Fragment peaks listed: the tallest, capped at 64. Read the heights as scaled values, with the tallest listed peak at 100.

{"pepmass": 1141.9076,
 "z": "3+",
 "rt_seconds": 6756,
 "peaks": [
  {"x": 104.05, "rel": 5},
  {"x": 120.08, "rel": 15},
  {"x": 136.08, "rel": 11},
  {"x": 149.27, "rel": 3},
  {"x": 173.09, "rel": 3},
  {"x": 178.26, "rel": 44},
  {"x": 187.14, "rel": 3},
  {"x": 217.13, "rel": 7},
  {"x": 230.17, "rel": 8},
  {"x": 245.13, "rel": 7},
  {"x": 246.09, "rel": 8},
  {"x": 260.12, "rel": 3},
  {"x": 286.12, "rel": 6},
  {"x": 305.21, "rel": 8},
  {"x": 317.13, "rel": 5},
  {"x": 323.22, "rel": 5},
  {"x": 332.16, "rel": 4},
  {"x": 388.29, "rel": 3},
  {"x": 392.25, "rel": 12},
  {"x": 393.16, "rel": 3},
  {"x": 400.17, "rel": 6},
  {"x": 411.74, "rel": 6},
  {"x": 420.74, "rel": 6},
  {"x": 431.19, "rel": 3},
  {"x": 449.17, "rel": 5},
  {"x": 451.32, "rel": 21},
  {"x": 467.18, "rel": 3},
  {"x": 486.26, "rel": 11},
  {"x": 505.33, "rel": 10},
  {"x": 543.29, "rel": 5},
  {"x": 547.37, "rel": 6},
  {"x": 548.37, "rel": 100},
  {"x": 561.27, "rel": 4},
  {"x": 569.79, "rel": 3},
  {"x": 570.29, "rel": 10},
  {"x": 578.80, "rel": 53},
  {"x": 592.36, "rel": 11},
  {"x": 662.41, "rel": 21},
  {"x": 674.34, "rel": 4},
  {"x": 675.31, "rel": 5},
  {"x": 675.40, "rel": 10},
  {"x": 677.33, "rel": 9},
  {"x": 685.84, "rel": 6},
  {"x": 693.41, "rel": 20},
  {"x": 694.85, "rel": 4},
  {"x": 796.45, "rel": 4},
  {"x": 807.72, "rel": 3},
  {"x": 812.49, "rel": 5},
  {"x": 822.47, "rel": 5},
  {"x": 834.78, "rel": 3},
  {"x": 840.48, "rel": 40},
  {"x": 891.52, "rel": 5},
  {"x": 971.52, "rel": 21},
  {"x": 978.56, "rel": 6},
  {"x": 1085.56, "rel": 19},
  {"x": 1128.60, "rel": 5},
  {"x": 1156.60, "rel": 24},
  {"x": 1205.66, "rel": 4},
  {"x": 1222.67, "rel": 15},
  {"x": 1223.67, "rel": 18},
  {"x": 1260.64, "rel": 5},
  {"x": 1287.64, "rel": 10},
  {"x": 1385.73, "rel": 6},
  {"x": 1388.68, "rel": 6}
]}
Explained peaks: 104.05 (Imm-M), 120.08 (Imm-F), 136.08 (Imm-Y), 173.09 (internal TA), 217.13 (internal PF-CO), 245.13 (internal PF), 246.09 (internal MN), 260.12 (internal TAS), 305.21 (tag ion), 317.13 (internal MNA), 332.16 (internal PFS), 392.25 (b1), 393.16 (internal FMN), 431.19 (internal STQN), 451.32 (y1), 467.18 (internal SDYT), 505.33 (b2), 548.37 (y2), 561.27 (internal PFSTQ), 592.36 (b3), 662.41 (y3), 675.31 (internal PFSTQN), 675.40 (b4-H2O), 693.41 (b4), 812.49 (a5), 822.47 (b5-H2O), 840.48 (b5), 891.52 (y5), 971.52 (b6), 978.56 (y6), 1085.56 (b7), 1128.60 (a8), 1156.60 (b8), 1222.67 (y8), 1223.67 (y8 M+1), 1287.64 (b9), 1385.73 (y9), 1388.68 (b10)
Call: (+304.21)-SLSTFMNAMTASDYTIYPFSTQNPK(+304.21)
Confidence in the match: secure, 99%
Next best: n/a
PTMs: a TMTpro tag on the N-terminus and a TMTpro tag on K25; Molecular formula: C141[13C]14H237N31[15N]4O47S2; Mass error: -0.4 ppm; Intensity explained: 68%; From protein: Presequence protease, mitochondrial (Pitrm1, Q8K411); Residues: 130-154; Measured neutral mass: 3422.701 Da

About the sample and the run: Sample: Mus musculus. Sample details: material: heart. Peptides were generated by digestion with trypsin. Acquired on Orbitrap Fusion Lumos with HCD.